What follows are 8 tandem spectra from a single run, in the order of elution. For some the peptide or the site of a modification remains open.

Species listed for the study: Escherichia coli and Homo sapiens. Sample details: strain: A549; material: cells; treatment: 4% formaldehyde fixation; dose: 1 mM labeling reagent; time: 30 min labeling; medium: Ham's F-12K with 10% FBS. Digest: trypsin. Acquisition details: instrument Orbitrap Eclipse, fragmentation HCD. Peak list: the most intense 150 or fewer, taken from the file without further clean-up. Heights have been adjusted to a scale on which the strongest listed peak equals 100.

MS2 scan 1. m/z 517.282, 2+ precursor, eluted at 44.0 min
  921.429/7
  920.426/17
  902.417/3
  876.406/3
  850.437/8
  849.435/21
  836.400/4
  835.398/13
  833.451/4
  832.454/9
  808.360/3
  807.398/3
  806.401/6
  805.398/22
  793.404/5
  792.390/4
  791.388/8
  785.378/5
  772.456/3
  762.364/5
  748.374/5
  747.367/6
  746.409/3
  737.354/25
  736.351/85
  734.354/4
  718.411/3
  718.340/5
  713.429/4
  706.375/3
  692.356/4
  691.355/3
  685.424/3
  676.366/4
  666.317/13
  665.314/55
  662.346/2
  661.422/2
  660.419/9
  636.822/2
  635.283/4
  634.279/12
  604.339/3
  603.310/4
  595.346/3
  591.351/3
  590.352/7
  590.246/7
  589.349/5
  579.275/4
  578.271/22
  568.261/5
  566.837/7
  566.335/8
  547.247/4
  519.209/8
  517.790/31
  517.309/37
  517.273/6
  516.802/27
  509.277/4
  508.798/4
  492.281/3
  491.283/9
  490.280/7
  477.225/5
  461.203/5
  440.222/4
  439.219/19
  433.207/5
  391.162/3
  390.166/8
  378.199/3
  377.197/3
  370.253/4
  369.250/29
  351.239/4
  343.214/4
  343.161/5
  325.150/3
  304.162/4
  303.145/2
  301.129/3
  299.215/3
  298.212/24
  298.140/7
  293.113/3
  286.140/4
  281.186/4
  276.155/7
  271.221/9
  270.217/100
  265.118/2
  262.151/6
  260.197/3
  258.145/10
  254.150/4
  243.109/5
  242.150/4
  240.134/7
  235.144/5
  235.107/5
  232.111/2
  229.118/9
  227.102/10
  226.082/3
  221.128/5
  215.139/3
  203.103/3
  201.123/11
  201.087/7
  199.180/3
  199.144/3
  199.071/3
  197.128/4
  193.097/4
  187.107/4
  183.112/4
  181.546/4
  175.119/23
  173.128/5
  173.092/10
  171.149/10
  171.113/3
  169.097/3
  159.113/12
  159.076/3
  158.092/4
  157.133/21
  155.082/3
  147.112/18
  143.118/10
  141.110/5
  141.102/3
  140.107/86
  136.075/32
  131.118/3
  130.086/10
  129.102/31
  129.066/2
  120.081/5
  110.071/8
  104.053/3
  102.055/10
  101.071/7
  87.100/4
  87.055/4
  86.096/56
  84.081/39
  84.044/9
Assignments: {"84.04": "Imm-E-18", "84.08": "Imm-K-17", "86.10": "Imm-L/I", "87.10": "Imm-L/I isotope", "102.06": "Imm-E", "129.10": "y1-18", "130.09": "y1-17", "136.08": "Imm-Y", "141.10": "internal AP-28", "147.11": "y1", "157.13": "a1", "169.10": "internal AP", "227.10": "internal PE", "258.15": "y2-18", "265.12": "internal EY-28", "270.22": "a2", "271.22": "a2 isotope", "276.16": "y2", "281.19": "b2-17", "293.11": "internal EY", "298.14": "internal APE", "298.21": "b2", "299.22": "b2 isotope", "351.24": "b3-18", "369.25": "b3", "370.25": "b3 isotope", "390.17": "internal PEY", "439.22": "y3", "440.22": "y3 isotope", "461.20": "internal APEY", "519.21": "internal PEYE", "568.26": "y4", "595.35": "b5", "665.31": "y5", "666.32": "y5 isotope", "718.34": "y6-18", "736.35": "y6", "737.35": "y6 isotope", "849.44": "y7", "850.44": "y7 isotope"}
Peptide call: K[Propionyl]LAPEYEK (90%)
Molecular formula: C48H76N10O15
Calculated mass: 1032.5492 Da
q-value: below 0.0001

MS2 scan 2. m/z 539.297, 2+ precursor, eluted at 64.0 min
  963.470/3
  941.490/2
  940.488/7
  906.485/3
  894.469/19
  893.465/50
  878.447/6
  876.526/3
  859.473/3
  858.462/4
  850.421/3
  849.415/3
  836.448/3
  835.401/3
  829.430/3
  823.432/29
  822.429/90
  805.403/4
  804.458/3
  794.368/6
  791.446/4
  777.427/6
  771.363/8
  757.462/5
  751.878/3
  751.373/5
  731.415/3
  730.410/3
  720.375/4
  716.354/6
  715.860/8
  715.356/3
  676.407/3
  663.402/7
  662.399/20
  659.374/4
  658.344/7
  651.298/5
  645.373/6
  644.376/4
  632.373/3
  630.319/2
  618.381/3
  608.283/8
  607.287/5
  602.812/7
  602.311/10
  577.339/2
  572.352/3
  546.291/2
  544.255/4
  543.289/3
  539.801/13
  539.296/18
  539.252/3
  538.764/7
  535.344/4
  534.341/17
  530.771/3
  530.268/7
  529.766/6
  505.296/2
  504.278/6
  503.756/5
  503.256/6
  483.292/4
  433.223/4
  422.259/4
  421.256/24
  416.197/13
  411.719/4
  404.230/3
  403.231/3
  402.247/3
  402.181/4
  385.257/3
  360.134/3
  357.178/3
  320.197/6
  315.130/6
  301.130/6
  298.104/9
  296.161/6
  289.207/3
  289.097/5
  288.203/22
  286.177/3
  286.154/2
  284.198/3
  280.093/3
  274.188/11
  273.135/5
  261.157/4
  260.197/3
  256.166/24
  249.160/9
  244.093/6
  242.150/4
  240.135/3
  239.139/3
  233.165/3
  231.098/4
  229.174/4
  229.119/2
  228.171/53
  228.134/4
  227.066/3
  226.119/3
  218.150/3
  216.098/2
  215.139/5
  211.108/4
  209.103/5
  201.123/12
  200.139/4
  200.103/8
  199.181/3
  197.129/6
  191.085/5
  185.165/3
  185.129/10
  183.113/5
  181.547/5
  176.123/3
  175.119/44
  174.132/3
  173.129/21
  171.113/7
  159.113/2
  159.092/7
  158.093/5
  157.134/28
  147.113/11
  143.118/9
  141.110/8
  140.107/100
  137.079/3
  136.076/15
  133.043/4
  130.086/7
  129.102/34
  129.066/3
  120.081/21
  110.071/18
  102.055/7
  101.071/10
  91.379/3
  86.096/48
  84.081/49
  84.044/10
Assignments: {"84.04": "Imm-Q-17", "86.10": "Imm-L/I", "101.07": "Imm-Q", "120.08": "Imm-F", "133.04": "Imm-C(cam)", "157.13": "a1", "158.09": "y1-17", "175.12": "y1", "176.12": "y1 isotope", "228.17": "a2", "229.17": "a2 isotope", "239.14": "b2-17", "242.15": "internal QI", "256.17": "b2", "274.19": "y2", "289.10": "internal C[Carbamidomethyl]Q", "360.13": "internal AC[Carbamidomethyl]Q", "402.18": "internal C[Carbamidomethyl]QI", "404.23": "y3-17", "411.72": "y6(2+)", "416.20": "b3", "421.26": "y3", "422.26": "y3 isotope", "534.34": "y4", "535.34": "y4 isotope", "539.30": "precursor(2+)", "539.80": "precursor(2+) isotope", "544.26": "b4", "645.37": "y5-17", "662.40": "y5", "663.40": "y5 isotope", "805.40": "y6-17", "822.43": "y6", "823.43": "y6 isotope", "893.47": "y7", "894.47": "y7 isotope"}
Peptide call: K[Propionyl]AC[Carbamidomethyl]QIFVR (85%) / [Propionyl]-KAC[Carbamidomethyl]QIFVR (5%)
These differ only in where the modification sits.
Molecular formula: C48H80N14O12S
Calculated mass: 1076.5801 Da
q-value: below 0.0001

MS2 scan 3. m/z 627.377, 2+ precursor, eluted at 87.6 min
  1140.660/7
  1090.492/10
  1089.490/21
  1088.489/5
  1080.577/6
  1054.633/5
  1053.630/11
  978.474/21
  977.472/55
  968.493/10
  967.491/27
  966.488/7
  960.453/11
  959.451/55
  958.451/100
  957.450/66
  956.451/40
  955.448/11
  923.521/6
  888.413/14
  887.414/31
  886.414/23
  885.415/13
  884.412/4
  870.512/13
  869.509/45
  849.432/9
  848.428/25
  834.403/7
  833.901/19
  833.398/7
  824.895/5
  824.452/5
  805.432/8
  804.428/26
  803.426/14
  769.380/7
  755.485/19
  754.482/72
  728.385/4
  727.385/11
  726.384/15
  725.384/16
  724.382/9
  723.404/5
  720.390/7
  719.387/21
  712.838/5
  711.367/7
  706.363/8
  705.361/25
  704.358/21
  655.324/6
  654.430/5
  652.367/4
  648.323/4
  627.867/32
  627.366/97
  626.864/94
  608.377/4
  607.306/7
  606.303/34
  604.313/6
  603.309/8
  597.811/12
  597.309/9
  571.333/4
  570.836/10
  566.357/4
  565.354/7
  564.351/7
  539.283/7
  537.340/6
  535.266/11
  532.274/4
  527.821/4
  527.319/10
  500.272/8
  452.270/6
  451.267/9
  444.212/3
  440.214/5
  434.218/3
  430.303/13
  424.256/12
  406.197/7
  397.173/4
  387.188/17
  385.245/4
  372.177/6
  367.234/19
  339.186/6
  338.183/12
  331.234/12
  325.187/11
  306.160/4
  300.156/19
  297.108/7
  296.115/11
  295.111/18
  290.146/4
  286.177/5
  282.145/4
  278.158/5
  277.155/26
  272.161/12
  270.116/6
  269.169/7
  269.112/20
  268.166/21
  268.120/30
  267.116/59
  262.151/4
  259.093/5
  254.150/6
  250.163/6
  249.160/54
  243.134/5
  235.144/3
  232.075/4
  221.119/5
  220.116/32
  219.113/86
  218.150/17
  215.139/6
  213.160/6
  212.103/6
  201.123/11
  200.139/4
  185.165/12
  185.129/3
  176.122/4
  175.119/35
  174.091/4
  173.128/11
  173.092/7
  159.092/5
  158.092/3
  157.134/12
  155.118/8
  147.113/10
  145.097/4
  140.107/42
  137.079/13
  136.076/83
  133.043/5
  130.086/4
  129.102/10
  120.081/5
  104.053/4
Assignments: {"129.10": "y1-18", "130.09": "y1-17", "147.11": "y1", "173.13": "a2", "200.14": "y2-18", "201.12": "b2", "218.15": "y2", "331.23": "y3", "367.23": "b3-18", "385.25": "b3", "430.30": "y4", "500.27": "b4", "527.32": "y9(2+)", "527.82": "y9(2+) isotope", "570.84": "y10(2+)", "571.33": "y10(2+) isotope", "711.37": "b6", "754.48": "y7", "755.49": "y7 isotope", "824.45": "b7", "869.51": "y8", "870.51": "y8 isotope", "923.52": "b8", "1053.63": "y9", "1054.63": "y9 isotope", "1140.66": "y10"}
Peptide call: LSK[Propionyl]DPNIVIAK (90%)
Molecular formula: C57H100N14O17
Calculated mass: 1252.7391 Da
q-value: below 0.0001

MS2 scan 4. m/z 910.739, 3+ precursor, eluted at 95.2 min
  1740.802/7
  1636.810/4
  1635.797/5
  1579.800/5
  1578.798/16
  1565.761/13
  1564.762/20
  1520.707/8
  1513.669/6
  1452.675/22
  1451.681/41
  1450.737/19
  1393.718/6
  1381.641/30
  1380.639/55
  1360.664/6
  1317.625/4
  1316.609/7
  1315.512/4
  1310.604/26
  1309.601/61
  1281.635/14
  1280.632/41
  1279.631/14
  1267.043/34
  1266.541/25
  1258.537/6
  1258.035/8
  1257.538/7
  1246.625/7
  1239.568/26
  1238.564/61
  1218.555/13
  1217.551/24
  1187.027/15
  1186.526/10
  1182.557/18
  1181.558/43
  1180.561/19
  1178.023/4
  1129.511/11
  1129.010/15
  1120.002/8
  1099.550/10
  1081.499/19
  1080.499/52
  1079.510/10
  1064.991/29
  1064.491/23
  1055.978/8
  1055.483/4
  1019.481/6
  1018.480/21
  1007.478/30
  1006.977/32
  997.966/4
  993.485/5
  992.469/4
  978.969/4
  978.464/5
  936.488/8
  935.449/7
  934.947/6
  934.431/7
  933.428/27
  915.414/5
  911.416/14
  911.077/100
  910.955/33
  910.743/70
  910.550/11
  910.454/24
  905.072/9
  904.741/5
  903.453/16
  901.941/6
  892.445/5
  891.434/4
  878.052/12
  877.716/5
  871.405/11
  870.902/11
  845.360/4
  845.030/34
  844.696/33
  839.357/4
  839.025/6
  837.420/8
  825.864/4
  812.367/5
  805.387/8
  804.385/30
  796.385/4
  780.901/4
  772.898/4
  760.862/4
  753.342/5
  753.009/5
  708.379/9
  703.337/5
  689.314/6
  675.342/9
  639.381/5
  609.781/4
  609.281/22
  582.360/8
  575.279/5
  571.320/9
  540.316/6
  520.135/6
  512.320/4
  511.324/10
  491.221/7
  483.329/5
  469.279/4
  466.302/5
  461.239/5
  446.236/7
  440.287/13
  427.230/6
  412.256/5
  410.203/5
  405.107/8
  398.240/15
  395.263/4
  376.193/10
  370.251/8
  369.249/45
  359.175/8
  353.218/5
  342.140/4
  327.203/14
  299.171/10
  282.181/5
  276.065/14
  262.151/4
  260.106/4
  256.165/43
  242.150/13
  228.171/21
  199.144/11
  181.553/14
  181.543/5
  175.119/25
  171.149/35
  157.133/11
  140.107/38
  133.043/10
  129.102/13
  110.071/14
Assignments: {"110.07": "Imm-H", "133.04": "Imm-C(cam)", "171.15": "a2", "175.12": "y1", "199.14": "b2", "359.18": "b3", "405.11": "internal C[Carbamidomethyl]DE", "446.24": "y4", "520.14": "internal C[Carbamidomethyl]DEN[Deamidated]", "575.28": "y5", "609.28": "y10(2+)", "609.78": "y10(2+) isotope", "703.34": "y6", "760.86": "y13(2+)", "804.39": "y7", "805.39": "y7 isotope", "825.86": "b15(2+)", "844.70": "y22(3+)", "845.03": "y22(3+) isotope", "845.36": "y22(3+) 2nd isotope", "870.90": "y15(2+)", "871.41": "y15(2+) isotope", "877.72": "y23(3+)", "878.05": "y23(3+) isotope", "904.74": "precursor-18(3+)", "905.07": "precursor-18(3+) isotope", "910.74": "precursor(3+)", "911.08": "precursor(3+) isotope", "911.42": "precursor(3+) 2nd isotope", "915.41": "y8-18", "933.43": "y8", "934.43": "y8 isotope", "934.95": "y16(2+)", "935.45": "y16(2+) isotope", "978.46": "y17(2+)", "978.97": "y17(2+) isotope", "997.97": "y18-18(2+)", "1006.98": "y18(2+)", "1007.48": "y18(2+) isotope", "1055.48": "y19-18(2+)", "1055.98": "y19-17(2+)", "1064.49": "y19(2+)", "1064.99": "y19(2+) isotope", "1080.50": "y9", "1081.50": "y9 isotope", "1120.00": "y20-18(2+)", "1129.01": "y20(2+)", "1129.51": "y20(2+) isotope", "1178.02": "y21-17(2+)", "1186.53": "y21(2+)", "1187.03": "y21(2+) isotope", "1217.55": "y10", "1218.56": "y10 isotope", "1257.54": "y22-18(2+)", "1258.04": "y22-18(2+) isotope", "1258.54": "y22-18(2+) 2nd isotope", "1266.54": "y22(2+)", "1267.04": "y22(2+) isotope", "1513.67": "b14", "1520.71": "y13", "1740.80": "y15"}
Peptide call: VVC[Carbamidomethyl]DEN[Deamidated]GSKGYGFVHFETQEAAER (99%)
Molecular formula: C117H172N32O42S
Calculated mass: 2729.2028 Da
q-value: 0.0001

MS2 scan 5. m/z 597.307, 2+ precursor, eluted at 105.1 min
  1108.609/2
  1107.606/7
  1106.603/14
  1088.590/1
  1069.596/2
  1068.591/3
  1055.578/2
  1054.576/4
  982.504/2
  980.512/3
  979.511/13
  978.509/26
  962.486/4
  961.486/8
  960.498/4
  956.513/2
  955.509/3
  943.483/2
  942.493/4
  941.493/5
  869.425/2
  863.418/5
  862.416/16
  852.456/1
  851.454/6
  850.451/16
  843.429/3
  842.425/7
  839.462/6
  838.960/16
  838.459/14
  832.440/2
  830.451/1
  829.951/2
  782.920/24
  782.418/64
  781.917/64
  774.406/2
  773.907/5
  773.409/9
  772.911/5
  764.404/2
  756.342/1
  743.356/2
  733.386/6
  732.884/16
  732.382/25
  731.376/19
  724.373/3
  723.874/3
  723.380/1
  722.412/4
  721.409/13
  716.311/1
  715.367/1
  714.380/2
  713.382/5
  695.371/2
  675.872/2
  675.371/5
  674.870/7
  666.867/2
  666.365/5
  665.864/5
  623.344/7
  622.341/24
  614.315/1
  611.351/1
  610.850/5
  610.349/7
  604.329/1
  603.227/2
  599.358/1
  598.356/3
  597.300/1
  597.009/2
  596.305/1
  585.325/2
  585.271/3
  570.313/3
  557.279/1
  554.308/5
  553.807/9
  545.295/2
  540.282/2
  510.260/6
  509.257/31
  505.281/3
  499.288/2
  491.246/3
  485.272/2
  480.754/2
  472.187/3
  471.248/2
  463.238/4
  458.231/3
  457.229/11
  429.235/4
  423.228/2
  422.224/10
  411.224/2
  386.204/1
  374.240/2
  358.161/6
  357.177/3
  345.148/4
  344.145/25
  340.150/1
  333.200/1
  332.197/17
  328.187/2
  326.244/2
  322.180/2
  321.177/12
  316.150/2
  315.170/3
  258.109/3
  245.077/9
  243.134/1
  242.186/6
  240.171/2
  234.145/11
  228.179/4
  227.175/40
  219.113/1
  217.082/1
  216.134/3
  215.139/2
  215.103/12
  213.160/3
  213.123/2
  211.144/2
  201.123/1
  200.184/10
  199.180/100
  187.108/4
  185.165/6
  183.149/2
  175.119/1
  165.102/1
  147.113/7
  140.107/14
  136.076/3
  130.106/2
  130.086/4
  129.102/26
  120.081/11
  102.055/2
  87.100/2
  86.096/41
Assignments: {"86.10": "Imm-L/I", "87.10": "Imm-L/I isotope", "102.06": "Imm-E", "120.08": "Imm-F", "129.10": "y1-18", "130.09": "y1-17", "130.11": "y1-18 isotope", "147.11": "y1", "242.19": "y2-18", "315.17": "b2-17", "332.20": "b2", "333.20": "b2 isotope", "374.24": "y3", "463.24": "b3", "505.28": "y4", "731.38": "y6", "862.42": "y7", "863.42": "y7 isotope"}
Peptide call: FK[Propionyl]MPEMNIK (65%)

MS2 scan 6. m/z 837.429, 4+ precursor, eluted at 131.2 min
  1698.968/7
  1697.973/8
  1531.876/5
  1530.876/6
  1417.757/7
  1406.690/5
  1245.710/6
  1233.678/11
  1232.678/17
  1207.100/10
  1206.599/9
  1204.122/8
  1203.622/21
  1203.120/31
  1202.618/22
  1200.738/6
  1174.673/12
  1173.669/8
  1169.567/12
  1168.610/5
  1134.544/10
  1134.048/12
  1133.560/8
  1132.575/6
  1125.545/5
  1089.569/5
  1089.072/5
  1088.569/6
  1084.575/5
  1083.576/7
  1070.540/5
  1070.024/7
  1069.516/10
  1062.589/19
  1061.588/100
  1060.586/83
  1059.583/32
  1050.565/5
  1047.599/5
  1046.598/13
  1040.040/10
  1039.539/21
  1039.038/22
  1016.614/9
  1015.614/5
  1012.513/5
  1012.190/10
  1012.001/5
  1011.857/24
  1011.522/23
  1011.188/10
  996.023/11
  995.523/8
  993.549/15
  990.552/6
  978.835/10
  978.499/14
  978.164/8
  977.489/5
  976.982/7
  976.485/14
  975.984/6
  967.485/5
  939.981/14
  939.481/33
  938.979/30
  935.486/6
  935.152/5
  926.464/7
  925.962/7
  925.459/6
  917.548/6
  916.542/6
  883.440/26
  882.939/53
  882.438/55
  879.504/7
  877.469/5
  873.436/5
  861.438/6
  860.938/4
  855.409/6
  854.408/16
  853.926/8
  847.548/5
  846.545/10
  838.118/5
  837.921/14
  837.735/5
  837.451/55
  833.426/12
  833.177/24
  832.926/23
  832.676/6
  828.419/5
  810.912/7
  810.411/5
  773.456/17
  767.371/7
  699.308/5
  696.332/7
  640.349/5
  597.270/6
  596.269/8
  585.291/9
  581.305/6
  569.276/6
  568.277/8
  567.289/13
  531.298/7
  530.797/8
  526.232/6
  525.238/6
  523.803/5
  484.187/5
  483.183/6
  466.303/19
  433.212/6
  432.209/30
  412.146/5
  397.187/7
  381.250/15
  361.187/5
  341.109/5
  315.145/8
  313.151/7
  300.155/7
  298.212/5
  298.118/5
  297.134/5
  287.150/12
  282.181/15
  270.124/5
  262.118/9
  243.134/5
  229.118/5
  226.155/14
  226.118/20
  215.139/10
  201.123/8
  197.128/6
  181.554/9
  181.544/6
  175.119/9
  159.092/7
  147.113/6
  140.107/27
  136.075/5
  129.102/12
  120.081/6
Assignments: {"120.08": "Imm-F", "159.09": "Imm-W", "175.12": "y1", "287.15": "a2", "297.13": "b2-18", "298.12": "b2-17", "315.15": "b2", "397.19": "b3-17", "526.23": "b4-17", "567.29": "y5", "640.35": "internal PKPMVS", "696.33": "y6", "699.31": "b6-18", "767.37": "y7", "810.41": "y16(2+)", "810.91": "y16(2+) isotope", "832.68": "precursor-18(4+)", "832.93": "precursor-17(4+)", "833.18": "precursor-17(4+) isotope", "833.43": "precursor-17(4+) 2nd isotope", "853.93": "y17(2+)", "854.41": "y8", "855.41": "y8 isotope", "873.44": "y18-18(2+)", "882.44": "y18(2+)", "882.94": "y18(2+) isotope", "883.44": "y18(2+) 2nd isotope", "935.15": "y28(3+)", "935.49": "y28(3+) isotope", "938.98": "y19(2+)", "939.48": "y19(2+) isotope", "939.98": "y19(2+) 2nd isotope", "967.49": "y9", "978.16": "y29(3+)", "978.50": "y29(3+) isotope", "978.84": "y29(3+) 2nd isotope", "995.52": "y20(2+)", "996.02": "y20(2+) isotope", "1011.19": "y30(3+)", "1011.52": "y30(3+) isotope", "1011.86": "y30(3+) 2nd isotope", "1012.19": "y30(3+) 3rd isotope", "1039.04": "y21(2+)", "1039.54": "y21(2+) isotope", "1040.04": "y21(2+) 2nd isotope", "1088.57": "y22(2+)", "1089.07": "y22(2+) isotope", "1089.57": "y22(2+) 2nd isotope", "1132.58": "b22-18(2+)", "1133.56": "y11-18", "1202.62": "y24(2+)", "1203.12": "y24(2+) isotope", "1203.62": "y24(2+) 2nd isotope", "1204.12": "y24(2+) 3rd isotope", "1406.69": "y14"}
Peptide call: QWVESSPKPMVSLLGSGRPTGSPLSAEFSGTR isolated at M+1 (99%)
Molecular formula: C146H233N41O47S
Calculated mass: 3344.6823 Da
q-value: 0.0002

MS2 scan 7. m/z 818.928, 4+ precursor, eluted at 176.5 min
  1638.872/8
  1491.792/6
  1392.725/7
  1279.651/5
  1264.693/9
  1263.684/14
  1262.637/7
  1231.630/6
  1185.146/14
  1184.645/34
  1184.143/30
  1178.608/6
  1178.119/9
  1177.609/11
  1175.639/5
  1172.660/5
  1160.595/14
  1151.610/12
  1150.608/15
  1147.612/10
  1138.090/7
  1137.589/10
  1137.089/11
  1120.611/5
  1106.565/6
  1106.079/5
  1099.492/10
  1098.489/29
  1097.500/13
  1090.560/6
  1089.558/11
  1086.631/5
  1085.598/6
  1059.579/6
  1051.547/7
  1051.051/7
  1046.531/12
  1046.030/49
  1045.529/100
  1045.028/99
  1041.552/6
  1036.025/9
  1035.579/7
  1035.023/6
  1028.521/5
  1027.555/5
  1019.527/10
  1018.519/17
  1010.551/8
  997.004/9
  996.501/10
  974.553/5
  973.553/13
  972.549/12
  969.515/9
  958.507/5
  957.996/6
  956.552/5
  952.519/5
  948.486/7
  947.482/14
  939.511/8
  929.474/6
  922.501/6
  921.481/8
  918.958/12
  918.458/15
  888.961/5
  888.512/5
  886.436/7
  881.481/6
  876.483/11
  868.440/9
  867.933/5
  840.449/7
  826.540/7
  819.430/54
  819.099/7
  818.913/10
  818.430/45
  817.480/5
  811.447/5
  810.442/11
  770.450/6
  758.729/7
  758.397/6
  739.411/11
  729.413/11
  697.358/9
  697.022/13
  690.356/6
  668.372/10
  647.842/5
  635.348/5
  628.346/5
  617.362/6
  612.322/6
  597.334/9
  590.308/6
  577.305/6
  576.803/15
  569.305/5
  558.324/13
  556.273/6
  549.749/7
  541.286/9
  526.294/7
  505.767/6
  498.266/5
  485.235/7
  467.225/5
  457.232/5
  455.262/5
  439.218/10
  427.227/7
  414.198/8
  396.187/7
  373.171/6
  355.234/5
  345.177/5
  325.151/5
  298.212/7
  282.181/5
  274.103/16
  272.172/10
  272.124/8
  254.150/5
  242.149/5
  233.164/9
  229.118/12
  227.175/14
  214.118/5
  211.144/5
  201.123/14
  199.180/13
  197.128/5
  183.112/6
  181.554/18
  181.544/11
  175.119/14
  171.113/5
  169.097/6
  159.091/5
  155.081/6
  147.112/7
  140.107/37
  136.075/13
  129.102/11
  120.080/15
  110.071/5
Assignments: {"110.07": "Imm-H", "175.12": "y1", "201.12": "a2", "229.12": "b2", "242.15": "internal VAA", "254.15": "internal PGV", "439.22": "b4-18", "457.23": "b4", "590.31": "y5", "697.02": "y19(3+)", "697.36": "y19(3+) isotope", "758.40": "y20(3+)", "758.73": "y20(3+) isotope", "840.45": "y7", "867.93": "y15(2+)", "868.44": "y15(2+) isotope", "886.44": "b9", "918.46": "y16(2+)", "918.96": "y16(2+) isotope", "922.50": "y8-17", "939.51": "y8", "996.50": "y18(2+)", "997.00": "y18(2+) isotope", "1010.55": "y9", "1036.03": "y19-18(2+)", "1045.03": "y19(2+)", "1045.53": "y19(2+) isotope", "1046.03": "y19(2+) 2nd isotope", "1046.53": "y19(2+) 3rd isotope", "1137.09": "y20(2+)", "1137.59": "y20(2+) isotope", "1138.09": "y20(2+) 2nd isotope", "1147.61": "y10", "1262.64": "y11", "1638.87": "b16"}
Peptide call: EVLDVAAGMIK[Propionyl]PGVTTEEIDHAVHLAC[Carbamidomethyl]IAR isolated at M+1 (90%)
Molecular formula: C142H235N39O45S2
Calculated mass: 3270.6741 Da
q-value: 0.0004

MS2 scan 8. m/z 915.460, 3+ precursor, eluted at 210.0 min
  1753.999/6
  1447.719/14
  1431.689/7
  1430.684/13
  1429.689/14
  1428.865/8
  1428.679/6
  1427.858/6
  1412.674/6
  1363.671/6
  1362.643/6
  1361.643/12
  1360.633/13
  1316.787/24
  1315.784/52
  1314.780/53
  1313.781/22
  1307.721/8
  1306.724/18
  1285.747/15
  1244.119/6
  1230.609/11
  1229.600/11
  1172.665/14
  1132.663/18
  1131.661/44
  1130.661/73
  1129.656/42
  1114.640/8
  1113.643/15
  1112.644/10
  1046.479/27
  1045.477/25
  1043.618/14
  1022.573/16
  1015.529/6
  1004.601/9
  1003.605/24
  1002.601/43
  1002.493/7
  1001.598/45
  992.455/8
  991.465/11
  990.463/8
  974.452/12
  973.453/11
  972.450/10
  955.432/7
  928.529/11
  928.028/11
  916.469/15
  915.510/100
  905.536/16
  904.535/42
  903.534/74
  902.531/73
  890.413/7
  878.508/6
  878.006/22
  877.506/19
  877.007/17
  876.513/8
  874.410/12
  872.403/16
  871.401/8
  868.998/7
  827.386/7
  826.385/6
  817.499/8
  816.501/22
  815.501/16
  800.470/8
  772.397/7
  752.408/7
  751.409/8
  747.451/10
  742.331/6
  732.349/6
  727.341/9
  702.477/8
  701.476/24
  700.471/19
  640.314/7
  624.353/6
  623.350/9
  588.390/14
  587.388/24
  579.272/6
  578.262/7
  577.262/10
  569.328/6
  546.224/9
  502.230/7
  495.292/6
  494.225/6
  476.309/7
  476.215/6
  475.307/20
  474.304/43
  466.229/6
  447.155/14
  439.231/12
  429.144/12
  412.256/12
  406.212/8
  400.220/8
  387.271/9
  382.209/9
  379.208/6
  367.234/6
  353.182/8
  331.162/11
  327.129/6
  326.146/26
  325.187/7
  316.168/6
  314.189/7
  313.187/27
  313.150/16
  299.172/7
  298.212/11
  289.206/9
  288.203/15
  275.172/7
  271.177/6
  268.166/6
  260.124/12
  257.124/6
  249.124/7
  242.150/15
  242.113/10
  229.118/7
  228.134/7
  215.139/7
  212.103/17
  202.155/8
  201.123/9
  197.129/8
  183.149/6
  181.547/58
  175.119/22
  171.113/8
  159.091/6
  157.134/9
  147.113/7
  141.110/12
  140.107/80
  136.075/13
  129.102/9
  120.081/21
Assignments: {"120.08": "Imm-F", "129.10": "y1-18", "147.11": "y1", "171.11": "b2", "271.18": "a3", "275.17": "y2", "299.17": "b3", "382.21": "b4-18", "400.22": "b4", "406.21": "y3", "495.29": "b5-18", "623.35": "b6-18", "624.35": "b6-18 isotope", "640.31": "y5", "727.34": "y6", "772.40": "b7", "874.41": "y7", "1045.48": "y9", "1046.48": "y9 isotope", "1229.60": "y10", "1230.61": "y10 isotope", "1360.63": "y11", "1361.64": "y11 isotope", "1362.64": "y11 2nd isotope"}
Peptide call: AVQTLQMELQQIMK[Propionyl]GNFSSFMQK isolated at M+1 (40%)